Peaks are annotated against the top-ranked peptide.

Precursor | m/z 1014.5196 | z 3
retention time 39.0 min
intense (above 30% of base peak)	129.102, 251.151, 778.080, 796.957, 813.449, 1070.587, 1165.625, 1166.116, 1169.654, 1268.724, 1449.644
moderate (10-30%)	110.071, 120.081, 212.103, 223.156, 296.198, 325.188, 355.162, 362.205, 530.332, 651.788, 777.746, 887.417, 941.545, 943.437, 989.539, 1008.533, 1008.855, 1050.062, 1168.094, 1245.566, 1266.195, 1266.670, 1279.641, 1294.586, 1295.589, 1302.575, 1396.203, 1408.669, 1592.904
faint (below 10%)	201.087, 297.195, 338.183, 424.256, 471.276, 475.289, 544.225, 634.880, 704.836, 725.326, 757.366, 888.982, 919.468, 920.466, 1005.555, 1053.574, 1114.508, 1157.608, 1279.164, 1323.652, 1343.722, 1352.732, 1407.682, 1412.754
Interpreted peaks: 530.33 (y(4)), 813.45 (y(7)), 941.55 (y(8)), 471.28 (y(8)^2), 1070.59 (y(9)), 1169.65 (y(10)), 1268.72 (y(11)), 1592.90 (y(14)), 796.96 (y(14)^2), 1050.06 (y(20)^2), 1396.20 (y(27)^2), 251.15 (b(2)), 338.18 (b(3)), 757.37 (b(8)), 943.44 (b(9)), 1114.51 (b(12)), 1302.58 (b(14)), 651.79 (b(14)^2), 1449.64 (b(15)), 725.33 (b(15)^2), 887.42 (b(18)^2), 223.16 (a(2)), 212.10 (PN internal), 297.20 (KPA internal), 325.19 (PNI internal), 424.26 (PNIV internal), 110.07 (imm. H), 120.08 (imm. F)
ID: HLSFGGGTWGGGMGFPNIVVEKPADEILR, probability 0.99
Theoretical neutral mass: 3040.5229 Da
Matched intensity: 53%
Source protein: Thiamine thiazole synthase (thi4, Q6LXJ8)
Taxon: Methanococcus maripaludis
Order not shown by the fragments: H1-L2, F4-T8, M13-G14, P16-I18, P23-D25, E26-R29
Apparently also in the isolation window: AEEDVYKTGDSVLISIPEQSIAGHVAFGEGKLAYITGGK (4+, m/z 1013.28): 201.09 (b(2)), 362.21 (y(4)), 475.29 (y(5)), 544.23 (b(5)), 1294.59 (b(12))

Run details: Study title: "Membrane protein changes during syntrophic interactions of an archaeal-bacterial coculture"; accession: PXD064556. The study covers Nitratidesulfovibrio vulgaris str. Hildenborough and Methanococcus maripaludis S2. The sample: treatment: monoculture; material: whole cells; medium: CCMA medium, anaerobic, 37 °C; time: stationary phase. The proteins were cleaved with trypsin. Fragment spectra were generated by HCD and measured on Orbitrap Exploris 480.